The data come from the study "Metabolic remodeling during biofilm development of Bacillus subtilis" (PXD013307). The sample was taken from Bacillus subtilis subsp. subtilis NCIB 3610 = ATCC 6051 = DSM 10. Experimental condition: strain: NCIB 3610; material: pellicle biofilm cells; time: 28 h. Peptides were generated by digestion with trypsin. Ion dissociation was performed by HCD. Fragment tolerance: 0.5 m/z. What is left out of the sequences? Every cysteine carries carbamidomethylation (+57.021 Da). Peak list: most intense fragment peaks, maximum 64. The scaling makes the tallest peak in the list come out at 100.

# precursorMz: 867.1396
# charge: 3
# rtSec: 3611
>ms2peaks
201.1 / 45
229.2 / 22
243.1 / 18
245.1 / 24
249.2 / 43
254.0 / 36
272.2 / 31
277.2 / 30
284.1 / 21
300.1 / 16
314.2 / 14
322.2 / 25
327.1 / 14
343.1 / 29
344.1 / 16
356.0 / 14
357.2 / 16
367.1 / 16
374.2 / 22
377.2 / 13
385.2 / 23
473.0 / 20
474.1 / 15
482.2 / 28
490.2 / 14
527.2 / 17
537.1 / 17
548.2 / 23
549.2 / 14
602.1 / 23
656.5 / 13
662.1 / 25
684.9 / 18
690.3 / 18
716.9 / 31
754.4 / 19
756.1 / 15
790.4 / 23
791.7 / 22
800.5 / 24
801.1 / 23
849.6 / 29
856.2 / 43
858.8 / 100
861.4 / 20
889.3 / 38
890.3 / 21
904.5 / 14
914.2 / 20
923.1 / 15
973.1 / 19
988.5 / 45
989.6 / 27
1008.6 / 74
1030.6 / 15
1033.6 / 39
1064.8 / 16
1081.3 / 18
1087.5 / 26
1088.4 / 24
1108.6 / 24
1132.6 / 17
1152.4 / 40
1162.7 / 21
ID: LSPSSLGLEPWK[Butyryl]FVVVQNPEFR
Chance of being right: 70%
Neutral mass: 2598.397 Da
Fragment annotation: b2 (201.1); y2 (322.2); a4 (357.2); b4-H2O (367.1); b4 (385.2); y4 (548.2); y5 (662.1); y11^2+ (716.9); y6 (790.4); b15^2+ (856.2); y13^2+ (858.8); prec-H2O^3+ (861.4); y7 (889.3); y7 isotope (890.3); y14^2+ (923.1); y8 (988.5); y8 isotope (989.6); y17^2+ (1064.8); y9 (1087.5)